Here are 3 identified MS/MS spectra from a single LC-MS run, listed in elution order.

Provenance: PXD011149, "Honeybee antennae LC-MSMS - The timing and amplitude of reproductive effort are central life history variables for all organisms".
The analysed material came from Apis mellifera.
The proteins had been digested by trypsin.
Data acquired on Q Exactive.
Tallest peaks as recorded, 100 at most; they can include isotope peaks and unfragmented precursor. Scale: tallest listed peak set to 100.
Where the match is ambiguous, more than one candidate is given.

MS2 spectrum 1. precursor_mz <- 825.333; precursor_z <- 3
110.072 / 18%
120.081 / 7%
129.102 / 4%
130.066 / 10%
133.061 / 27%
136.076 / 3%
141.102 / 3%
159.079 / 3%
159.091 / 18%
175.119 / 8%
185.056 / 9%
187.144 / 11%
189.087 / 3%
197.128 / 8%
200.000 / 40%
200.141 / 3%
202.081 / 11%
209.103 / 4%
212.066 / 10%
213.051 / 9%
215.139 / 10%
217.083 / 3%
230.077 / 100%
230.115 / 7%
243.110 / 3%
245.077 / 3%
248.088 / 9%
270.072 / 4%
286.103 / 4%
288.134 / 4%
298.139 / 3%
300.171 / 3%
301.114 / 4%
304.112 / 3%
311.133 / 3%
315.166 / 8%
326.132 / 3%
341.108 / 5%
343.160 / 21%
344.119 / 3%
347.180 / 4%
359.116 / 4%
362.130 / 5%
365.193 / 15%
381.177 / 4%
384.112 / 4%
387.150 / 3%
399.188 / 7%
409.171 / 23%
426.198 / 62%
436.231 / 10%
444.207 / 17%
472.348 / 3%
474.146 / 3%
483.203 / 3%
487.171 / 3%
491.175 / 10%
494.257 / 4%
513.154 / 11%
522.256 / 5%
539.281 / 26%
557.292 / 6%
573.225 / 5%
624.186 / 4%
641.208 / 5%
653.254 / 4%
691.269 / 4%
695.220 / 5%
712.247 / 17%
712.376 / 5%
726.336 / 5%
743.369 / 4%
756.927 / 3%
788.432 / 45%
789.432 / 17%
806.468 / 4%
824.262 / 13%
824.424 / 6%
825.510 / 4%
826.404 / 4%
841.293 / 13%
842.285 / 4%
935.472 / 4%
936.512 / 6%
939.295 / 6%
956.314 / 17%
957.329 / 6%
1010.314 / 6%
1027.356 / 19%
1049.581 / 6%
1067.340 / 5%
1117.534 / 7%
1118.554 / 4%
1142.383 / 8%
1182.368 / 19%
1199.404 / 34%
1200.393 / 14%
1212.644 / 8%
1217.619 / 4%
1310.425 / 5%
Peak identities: 133.061 is y1; 159.091 is imm. W; 187.144 is int(LT-CO); 189.087 is int(TS); 197.128 is int(LT-H2O); 202.081 is a2; 212.066 is b2-H2O; 213.051 is b2-NH3; 215.139 is int(LT); 217.083 is int(DT); 230.077 is b2; 230.115 is int(TQ); 245.077 is int(DE); 248.088 is y2; 286.103 is int(TSD-H2O); 288.134 is int(WT); 300.171 is int(LW); 301.114 is int(QGD); 304.112 is int(TSD); 315.166 is a3; 326.132 is b3-NH3; 343.160 is b3; 344.119 is y4-H2O; 359.116 is int(GDAD); 362.130 is y4; 387.150 is int(ADEA); 426.198 is b4-H2O; 444.207 is b4; 513.154 is y5; 539.281 is b5-H2O; 557.292 is b5; 624.186 is y6-NH3; 641.208 is y6; 695.220 is y7-NH3; 712.247 is y7; 726.336 is b6-NH3; 743.369 is b6; 841.293 is y8; 939.295 is y9-NH3; 956.314 is y9; 1027.356 is y10; 1142.383 is y11; 1182.368 is y12-NH3; 1199.404 is y12; 1310.425 is y13-NH3
ID: DNLTLWTSDTQGDADEAQEGGDN + a sodium ion in place of a proton (+21.982 Da) (site open), 90%

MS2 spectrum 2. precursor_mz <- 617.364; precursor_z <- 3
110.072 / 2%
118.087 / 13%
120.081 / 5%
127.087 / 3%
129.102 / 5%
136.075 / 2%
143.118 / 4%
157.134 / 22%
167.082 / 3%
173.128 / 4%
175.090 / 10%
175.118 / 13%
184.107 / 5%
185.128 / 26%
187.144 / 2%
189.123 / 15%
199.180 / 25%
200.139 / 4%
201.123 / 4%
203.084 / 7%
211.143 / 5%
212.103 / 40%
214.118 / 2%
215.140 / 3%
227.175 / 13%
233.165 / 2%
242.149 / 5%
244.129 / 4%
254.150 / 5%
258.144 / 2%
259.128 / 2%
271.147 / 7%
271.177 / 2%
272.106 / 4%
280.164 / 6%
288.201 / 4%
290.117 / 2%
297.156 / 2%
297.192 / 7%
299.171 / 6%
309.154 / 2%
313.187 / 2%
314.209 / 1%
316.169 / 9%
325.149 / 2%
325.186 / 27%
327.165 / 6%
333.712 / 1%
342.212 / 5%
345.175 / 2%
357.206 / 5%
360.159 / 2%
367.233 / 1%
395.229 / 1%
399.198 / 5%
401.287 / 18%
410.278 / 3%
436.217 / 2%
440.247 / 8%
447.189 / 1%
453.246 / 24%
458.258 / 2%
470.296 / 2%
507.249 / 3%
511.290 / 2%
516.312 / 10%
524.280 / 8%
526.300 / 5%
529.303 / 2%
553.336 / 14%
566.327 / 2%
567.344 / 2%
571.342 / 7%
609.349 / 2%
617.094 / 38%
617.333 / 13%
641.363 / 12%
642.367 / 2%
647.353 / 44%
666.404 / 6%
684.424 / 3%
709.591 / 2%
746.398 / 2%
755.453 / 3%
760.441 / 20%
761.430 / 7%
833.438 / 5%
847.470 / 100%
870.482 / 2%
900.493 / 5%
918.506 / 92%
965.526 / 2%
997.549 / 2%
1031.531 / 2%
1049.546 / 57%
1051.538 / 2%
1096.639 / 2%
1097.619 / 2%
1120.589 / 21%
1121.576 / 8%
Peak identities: 118.087 is y1; 189.123 is y2; 199.180 is a2; 227.175 is b2; 299.171 is y3-H2O; 314.209 is b3; 470.296 is b5; 553.336 is b6-H2O; 571.342 is b6; 641.363 is y6; 642.367 is y6+i; 666.404 is b7-H2O; 684.424 is b7; 755.453 is b8; 997.549 is b11; 1096.639 is b12
ID: LLSGVTIAQGGVLPNIQAV, 90%
Calculated mass: 1849.0673 Da | Peptide ends: one end was not made by the enzyme

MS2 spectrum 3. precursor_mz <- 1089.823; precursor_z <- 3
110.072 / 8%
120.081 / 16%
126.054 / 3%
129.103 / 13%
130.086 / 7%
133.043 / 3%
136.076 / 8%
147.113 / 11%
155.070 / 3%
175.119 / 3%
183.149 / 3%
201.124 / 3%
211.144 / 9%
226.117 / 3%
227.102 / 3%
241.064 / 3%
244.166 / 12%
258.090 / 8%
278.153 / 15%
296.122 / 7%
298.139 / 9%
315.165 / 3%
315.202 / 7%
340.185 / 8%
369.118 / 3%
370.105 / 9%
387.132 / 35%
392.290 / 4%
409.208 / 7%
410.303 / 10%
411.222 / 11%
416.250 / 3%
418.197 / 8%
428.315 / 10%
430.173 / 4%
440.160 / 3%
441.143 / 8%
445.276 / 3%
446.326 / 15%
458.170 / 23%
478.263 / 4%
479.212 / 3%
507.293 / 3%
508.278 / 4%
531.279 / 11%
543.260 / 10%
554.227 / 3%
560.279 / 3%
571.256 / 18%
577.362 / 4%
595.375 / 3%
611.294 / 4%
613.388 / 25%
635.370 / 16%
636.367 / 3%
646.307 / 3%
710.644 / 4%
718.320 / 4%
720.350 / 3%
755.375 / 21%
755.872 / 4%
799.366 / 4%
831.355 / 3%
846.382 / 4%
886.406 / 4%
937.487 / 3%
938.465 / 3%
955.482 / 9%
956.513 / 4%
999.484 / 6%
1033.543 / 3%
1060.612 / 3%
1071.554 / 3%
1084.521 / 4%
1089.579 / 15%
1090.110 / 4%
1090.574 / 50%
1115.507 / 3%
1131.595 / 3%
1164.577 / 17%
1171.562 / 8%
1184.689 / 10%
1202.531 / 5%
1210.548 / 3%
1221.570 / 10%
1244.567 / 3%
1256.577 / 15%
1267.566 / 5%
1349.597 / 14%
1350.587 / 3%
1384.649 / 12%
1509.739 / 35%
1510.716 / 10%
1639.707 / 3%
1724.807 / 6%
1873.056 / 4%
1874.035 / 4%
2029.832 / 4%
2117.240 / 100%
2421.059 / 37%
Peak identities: 110.072 is imm. H; 120.081 is imm. F; 129.103 is y1-H2O; 130.086 is y1-NH3; 133.043 is a1; 136.076 is imm. Y; 147.113 is y1; 258.090 is b2; 278.153 is y2; 298.139 is int(PEA); 315.165 is int(NSI); 387.132 is b3; 430.173 is a4; 440.160 is b4-H2O; 458.170 is b4; 755.375 is y6; 1256.577 is y22-H2O^2
ID: C(cam)PEAMFQPSFLGMESC(cam)GIHETTYNSIMK via the M+2 peak, 85%; else anything else, 15%
Calculated mass: 3264.4058 Da